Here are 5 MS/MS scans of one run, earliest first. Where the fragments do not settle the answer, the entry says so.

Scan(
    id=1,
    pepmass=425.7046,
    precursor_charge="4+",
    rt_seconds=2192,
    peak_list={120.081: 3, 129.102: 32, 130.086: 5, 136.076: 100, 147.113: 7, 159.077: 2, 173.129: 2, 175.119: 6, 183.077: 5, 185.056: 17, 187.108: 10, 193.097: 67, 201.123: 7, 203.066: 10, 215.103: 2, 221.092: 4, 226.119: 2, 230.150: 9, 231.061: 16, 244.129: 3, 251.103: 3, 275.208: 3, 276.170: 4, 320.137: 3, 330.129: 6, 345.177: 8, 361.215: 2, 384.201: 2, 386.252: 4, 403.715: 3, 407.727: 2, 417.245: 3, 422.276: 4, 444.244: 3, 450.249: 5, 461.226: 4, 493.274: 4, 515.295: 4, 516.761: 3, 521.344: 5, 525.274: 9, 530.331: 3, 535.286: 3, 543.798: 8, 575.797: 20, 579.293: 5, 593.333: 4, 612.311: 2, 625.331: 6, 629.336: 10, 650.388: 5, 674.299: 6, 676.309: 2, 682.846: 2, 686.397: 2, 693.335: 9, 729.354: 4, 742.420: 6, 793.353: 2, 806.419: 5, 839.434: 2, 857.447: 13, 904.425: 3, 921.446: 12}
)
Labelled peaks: 129.102 is y1-H2O+ | 130.086 is y1-NH3+ | 136.076 is immonium Y | 147.113 is y1+ | 173.129 is internal-VT-CO | 187.108 is internal-DV-CO | 193.097 is a2+ | 201.123 is internal-VT | 203.066 is internal-DD-CO | 215.103 is internal-DV | 221.092 is b2+ | 230.150 is internal-TK | 231.061 is internal-DD | 244.129 is internal-KD | 330.129 is internal-DDV | 345.177 is internal-TKD | 384.201 is y9+++ | 386.252 is y3-CH4SO+ | 403.715 is y6++ | 444.244 is internal-DVTK | 450.249 is y3+ | 461.226 is y7++ | 493.274 is y8-CH4SO++ | 515.295 is y4-CH4SO+ | 516.761 is y8-NH3++ | 525.274 is y8++ | 543.798 is y9-CH4SO++ | 575.797 is y9++ | 579.293 is y4+ | 593.333 is y10-CH4SO++ | 625.331 is y10++ | 629.336 is y5-CH4SO+ | 676.309 is y5-NH3+ | 682.846 is y11++ | 693.335 is y5+ | 742.420 is y6-CH4SO+ | 806.419 is y6+ | 857.447 is y7-CH4SO+ | 904.425 is y7-NH3+ | 921.446 is y7+
Top candidate: GYDDVTKDINEM(+15.99)RK [very high]
Chemical formula: C70H114N20O27S | Calculated mass: 1698.7883 Da | Matched intensity: 82% | Source protein: Solute carrier family 2, facilitated glucose transporter member 2 (SLC2A2, P11168) | Position in protein: 265-278 | Neutral mass: 1698.789 Da

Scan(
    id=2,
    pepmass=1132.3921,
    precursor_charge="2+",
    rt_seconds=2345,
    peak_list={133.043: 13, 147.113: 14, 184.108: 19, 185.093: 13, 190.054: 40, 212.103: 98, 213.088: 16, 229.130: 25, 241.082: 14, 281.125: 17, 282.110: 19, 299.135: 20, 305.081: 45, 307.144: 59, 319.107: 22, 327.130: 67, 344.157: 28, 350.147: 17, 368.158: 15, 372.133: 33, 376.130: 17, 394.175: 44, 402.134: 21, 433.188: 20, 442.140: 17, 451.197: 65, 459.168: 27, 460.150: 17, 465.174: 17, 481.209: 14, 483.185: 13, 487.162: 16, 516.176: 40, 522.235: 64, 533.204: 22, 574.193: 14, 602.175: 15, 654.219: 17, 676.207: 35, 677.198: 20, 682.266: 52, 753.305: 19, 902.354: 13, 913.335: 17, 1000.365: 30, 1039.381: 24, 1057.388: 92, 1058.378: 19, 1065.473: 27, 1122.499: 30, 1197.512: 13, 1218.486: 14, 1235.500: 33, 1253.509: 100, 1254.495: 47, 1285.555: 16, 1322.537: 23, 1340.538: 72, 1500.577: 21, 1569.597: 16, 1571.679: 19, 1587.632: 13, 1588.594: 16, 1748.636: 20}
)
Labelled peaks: 133.043 is immonium C(cam) | 147.113 is y1+ | 184.108 is internal-PN-CO | 185.093 is internal-SP | 212.103 is internal-PN | 213.088 is internal-DP | 307.144 is y2+ | 319.107 is internal-SC(+57.02)A | 327.130 is internal-DPN | 372.133 is internal-PNC(+57.02) | 376.130 is internal-GSC(+57.02)A | 394.175 is y3+ | 433.188 is y4-H2O+ | 451.197 is y4+ | 459.168 is internal-PNC(+57.02)S | 487.162 is internal-DPNC(+57.02) | 522.235 is y5+ | 677.198 is b5+ | 682.266 is y6+ | 753.305 is y7+ | 913.335 is y8+ | 1000.365 is y9+ | 1039.381 is y10-H2O+ | 1057.388 is y10+ | 1235.500 is y12-H2O+ | 1253.509 is y12+ | 1322.537 is y13-H2O+ | 1340.538 is y13+ | 1500.577 is y14+ | 1569.597 is y15-H2O+
Top candidate: (+43.01)-M(+15.99)DPNC(+57.02)SC(+57.02)SPVGSC(+57.02)AC(+57.02)AGSC(+57.02)K [high]
Chemical formula: C82H134N28O35S6 | Calculated mass: 2262.7891 Da | Matched intensity: 61% | Source protein: Metallothionein-1X (MT1X, P80297) | Position in protein: 1-20 | Neutral mass: 2262.770 Da

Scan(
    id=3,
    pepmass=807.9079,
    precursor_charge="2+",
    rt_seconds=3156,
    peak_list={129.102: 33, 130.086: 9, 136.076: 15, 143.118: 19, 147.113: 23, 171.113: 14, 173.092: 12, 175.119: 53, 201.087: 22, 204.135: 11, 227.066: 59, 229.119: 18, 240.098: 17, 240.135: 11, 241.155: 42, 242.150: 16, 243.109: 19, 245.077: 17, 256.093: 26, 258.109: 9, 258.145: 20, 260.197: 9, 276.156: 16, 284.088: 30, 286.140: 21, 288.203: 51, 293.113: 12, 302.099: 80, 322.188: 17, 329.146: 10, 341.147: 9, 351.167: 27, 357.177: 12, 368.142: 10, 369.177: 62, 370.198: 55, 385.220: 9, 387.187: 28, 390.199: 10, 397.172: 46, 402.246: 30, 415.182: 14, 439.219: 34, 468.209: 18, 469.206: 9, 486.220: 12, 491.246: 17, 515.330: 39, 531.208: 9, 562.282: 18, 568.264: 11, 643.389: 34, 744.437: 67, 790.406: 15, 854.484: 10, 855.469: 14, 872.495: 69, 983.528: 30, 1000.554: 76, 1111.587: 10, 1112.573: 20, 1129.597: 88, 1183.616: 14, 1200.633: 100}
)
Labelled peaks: 143.118 is internal-GL-CO | 171.113 is internal-GL | 173.092 is internal-AQ(+0.98)-CO | 175.119 is y1+ | 201.087 is internal-AQ(+0.98) | 227.066 is b2-H2O+ | 242.150 is internal-QL | 245.077 is b2+ | 258.109 is internal-Q(+0.98)Q | 284.088 is b3-H2O+ | 286.140 is internal-DGL | 288.203 is y2+ | 302.099 is b3+ | 329.146 is internal-AQ(+0.98)Q | 357.177 is internal-DGLA | 385.220 is y3-NH3+ | 387.187 is a4+ | 397.172 is b4-H2O+ | 402.246 is y3+ | 415.182 is b4+ | 468.209 is b5-H2O+ | 486.220 is b5+ | 515.330 is y4+ | 643.389 is y5+ | 744.437 is y6+ | 854.484 is y7-H2O+ | 855.469 is y7-NH3+ | 872.495 is y7+ | 983.528 is y8-NH3+ | 1000.554 is y8+ | 1111.587 is y9-H2O+ | 1112.573 is y9-NH3+ | 1129.597 is y9+ | 1183.616 is y10-NH3+ | 1200.633 is y10+
Top candidate: EDGLAQ(+0.98)QQTQLNLR [very high]
Chemical formula: C66H111N21O26 | Calculated mass: 1613.8009 Da | Matched intensity: 66% | Source protein: Fatty acid synthase (FASN, P49327) | Position in protein: 2207-2220 | Neutral mass: 1613.801 Da

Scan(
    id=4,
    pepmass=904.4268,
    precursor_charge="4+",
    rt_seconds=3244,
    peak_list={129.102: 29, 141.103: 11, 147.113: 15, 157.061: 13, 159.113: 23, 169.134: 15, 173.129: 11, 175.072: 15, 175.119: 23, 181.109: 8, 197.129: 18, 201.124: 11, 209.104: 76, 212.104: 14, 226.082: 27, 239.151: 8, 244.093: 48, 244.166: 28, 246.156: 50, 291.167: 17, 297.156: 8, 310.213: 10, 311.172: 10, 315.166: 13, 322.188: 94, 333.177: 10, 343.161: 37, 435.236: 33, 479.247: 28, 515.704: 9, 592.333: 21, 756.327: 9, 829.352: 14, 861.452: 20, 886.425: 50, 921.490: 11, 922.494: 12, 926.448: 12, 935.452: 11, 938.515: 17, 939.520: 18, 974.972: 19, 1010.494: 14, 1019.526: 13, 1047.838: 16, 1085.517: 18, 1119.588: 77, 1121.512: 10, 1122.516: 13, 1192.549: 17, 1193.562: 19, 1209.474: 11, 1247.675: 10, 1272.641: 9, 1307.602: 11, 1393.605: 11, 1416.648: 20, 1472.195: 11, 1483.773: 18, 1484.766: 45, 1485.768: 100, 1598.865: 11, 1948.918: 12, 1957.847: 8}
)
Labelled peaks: 129.102 is y1-H2O+ | 147.113 is y1+ | 157.061 is b2-H2O+ | 175.072 is b2+ | 244.093 is b3-H2O+ | 291.167 is y3+ | 310.213 is internal-PVL | 311.172 is internal-VNP | 343.161 is b4-H2O+ | 479.247 is y5+ | 592.333 is y6+ | 921.490 is y9+ | 922.494 is y9+ 13C | 1119.588 is y11+ | 1472.195 is y27++
Top candidate: SSSVNPVLEETHEGEAPGC(+57.02)EEQKPTSEILSTSGK as its M+1 isotope [low]; or SSSVNPVLEETHEGEAPGC(+57.02)EEQ(+0.98)KPTSEILSTSGK [very low]
Deamidation and a 13C precursor both add about 1 Da.
Source protein: Thiamine transporter 2 (SLC19A3, Q9BZV2) | Position in protein: 210-243 | Neutral mass: 3613.678 Da (M+1 peak)

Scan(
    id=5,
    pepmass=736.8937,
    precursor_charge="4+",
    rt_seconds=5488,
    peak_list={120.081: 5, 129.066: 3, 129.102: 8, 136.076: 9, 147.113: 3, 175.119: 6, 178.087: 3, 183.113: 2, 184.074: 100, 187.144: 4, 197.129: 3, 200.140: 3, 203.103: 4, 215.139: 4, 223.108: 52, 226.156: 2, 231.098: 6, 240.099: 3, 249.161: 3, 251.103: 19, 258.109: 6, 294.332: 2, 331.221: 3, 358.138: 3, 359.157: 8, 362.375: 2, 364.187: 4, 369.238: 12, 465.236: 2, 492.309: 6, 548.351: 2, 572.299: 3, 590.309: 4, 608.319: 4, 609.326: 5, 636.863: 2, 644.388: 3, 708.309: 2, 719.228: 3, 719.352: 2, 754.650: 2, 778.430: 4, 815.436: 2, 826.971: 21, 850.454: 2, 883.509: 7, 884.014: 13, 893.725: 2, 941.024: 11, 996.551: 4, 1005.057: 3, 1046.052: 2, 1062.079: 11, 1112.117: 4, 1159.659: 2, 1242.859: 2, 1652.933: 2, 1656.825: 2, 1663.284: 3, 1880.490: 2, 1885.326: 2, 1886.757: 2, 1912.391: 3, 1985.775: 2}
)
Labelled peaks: 136.076 is immonium Y | 175.119 is y1+ | 223.108 is a2+ | 251.103 is b2+ | 331.221 is y2+ | 358.138 is internal-NQD | 359.157 is internal-TEQ | 364.187 is b3+ | 465.236 is b4+ | 644.388 is y5+ | 826.971 is y14++ | 883.509 is y15++ | 884.014 is y15++ 13C | 941.024 is y16++ | 996.551 is y17-NH3++ | 1005.057 is y17++ | 1062.079 is y18++ | 1652.933 is y14+
Top candidate: SYLTEQVNQDLPKEVLAELEALERR as its M+1 isotope [high]
Chemical formula: C128H211N35O44 | Calculated mass: 2942.5349 Da | Matched intensity: 42% | Source protein: Phosphoenolpyruvate carboxykinase [GTP], mitochondrial (PCK2, Q16822) | Position in protein: 612-636 | Neutral mass: 2943.546 Da (M+1 peak)

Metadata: Taxon: Homo sapiens. Recorded for this sample: clinical group: histologically normal; time: fetal; material: liver; extract: basic reversed-phase peptide fractionation; method: basic reversed-phase fractionation, LTQ Orbitrap Elite; fraction: 12. enzyme=trypsin. The data were collected using HCD fragmentation.